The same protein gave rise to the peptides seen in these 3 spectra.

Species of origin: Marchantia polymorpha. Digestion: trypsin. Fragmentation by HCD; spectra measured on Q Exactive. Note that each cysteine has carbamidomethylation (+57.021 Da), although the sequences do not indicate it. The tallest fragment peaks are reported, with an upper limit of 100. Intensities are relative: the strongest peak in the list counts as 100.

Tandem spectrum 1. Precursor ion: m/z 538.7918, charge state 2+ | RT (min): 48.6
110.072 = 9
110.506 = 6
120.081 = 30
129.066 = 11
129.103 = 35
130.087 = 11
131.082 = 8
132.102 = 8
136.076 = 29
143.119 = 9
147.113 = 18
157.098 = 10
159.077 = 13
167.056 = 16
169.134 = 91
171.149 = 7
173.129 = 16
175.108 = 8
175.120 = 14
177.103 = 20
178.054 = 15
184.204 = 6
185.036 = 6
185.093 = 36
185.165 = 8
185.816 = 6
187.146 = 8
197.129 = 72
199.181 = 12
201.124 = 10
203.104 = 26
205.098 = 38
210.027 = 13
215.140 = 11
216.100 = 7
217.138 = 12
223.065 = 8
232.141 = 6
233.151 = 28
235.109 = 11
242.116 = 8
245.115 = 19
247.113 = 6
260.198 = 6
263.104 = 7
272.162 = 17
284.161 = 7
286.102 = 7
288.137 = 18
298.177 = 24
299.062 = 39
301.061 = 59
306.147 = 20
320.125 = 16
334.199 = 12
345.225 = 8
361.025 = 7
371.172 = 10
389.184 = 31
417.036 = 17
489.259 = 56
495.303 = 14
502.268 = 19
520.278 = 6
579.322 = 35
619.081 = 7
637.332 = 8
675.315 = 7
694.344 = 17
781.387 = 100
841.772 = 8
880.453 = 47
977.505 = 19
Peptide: VPVSDAYLGR, confident, 99%
Labelled peaks:
175.120 → y1
232.141 → y2
345.225 → y3
579.322 → y5
694.344 → y6
781.387 → y7
880.453 → y8
977.505 → y9
489.259 → y9^2
197.129 → b2
169.134 → a2
284.161 → internal PVS
136.076 → Imm-Y

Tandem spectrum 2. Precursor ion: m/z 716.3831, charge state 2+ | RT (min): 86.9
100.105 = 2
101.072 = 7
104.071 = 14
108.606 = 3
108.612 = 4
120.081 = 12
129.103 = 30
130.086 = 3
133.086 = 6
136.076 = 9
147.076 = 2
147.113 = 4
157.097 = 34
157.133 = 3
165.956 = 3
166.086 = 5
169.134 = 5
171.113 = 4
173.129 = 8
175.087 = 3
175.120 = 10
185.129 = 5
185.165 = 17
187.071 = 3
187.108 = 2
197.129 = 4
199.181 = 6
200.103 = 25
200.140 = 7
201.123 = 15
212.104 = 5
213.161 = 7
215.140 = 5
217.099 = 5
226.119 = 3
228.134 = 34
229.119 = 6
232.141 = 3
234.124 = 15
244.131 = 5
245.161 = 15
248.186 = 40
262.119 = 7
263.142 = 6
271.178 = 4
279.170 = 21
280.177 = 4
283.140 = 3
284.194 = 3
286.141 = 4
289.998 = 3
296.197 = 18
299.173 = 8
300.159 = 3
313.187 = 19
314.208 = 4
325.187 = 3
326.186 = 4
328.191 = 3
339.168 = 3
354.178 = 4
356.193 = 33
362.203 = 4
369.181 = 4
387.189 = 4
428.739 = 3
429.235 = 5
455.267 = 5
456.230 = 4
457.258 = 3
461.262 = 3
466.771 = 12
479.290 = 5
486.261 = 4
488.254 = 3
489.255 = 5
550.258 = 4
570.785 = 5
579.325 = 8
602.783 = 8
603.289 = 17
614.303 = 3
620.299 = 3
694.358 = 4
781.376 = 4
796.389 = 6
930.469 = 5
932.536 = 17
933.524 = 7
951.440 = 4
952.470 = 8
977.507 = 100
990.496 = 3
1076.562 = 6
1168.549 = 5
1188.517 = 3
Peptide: [+43.0058]-IAQVPVSDAYLGR, fairly confident, 85%
Labelled peaks:
175.120 → y1
232.141 → y2
579.325 → y5
694.358 → y6
781.376 → y7
977.507 → y9
489.255 → y9^2
1076.562 → y10
157.097 → b1
228.134 → b2
356.193 → b3
455.267 → b4
339.168 → b3-NH3
129.103 → a1
200.140 → a2
296.197 → internal VPV
299.173 → internal AQV
325.187 → internal QVP
101.072 → Imm-Q
136.076 → Imm-Y

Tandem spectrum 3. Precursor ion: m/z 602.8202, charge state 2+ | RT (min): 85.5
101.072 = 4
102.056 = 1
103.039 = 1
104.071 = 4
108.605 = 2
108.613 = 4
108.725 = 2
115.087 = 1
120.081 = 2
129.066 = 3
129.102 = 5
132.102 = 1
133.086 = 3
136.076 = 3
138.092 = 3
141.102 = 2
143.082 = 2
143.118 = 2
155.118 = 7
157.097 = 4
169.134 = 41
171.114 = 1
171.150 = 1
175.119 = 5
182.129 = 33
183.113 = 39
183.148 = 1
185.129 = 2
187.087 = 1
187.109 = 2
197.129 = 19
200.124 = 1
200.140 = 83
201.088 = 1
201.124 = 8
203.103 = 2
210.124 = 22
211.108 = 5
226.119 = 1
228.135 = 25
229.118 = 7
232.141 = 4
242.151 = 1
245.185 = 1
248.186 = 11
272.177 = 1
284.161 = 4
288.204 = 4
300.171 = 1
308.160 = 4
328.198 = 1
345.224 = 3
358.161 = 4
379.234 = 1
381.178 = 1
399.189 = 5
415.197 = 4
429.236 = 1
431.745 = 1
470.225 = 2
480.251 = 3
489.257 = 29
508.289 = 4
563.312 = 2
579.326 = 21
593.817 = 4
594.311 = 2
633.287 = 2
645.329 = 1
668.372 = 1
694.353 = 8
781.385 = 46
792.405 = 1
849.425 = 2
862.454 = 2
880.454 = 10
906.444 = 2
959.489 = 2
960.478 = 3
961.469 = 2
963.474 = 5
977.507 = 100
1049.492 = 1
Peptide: QVPVSDAYLGR, confident, 99%
Labelled peaks:
175.119 → y1
232.141 → y2
345.224 → y3
508.289 → y4
579.326 → y5
694.353 → y6
781.385 → y7
880.454 → y8
977.507 → y9
489.257 → y9^2
228.135 → b2
328.198 → y3-NH3
959.489 → y9-H2O
960.478 → y9-NH3
480.251 → y9-H2O^2
210.124 → b2-H2O
211.108 → b2-NH3
308.160 → b3-NH3
101.072 → a1
200.140 → a2
593.817 → precursor-H2O^2
594.311 → precursor-NH3^2
143.118 → internal LG-CO
169.134 → internal VP-CO
171.114 → internal LG
187.109 → internal VS
197.129 → internal VP
284.161 → internal PVS
399.189 → internal PVSD
470.225 → internal PVSDA
633.287 → internal PVSDAY
136.076 → Imm-Y

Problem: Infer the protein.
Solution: ATP synthase subunit alpha, chloroplastic (atpA, A0A2Z6DT34).

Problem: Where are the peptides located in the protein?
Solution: IAQVPVSDAYLGR (95-107), QVPVSDAYLGR (97-107), VPVSDAYLGR (98-107).

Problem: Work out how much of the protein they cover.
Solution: 13 of 507 residues covered (3%).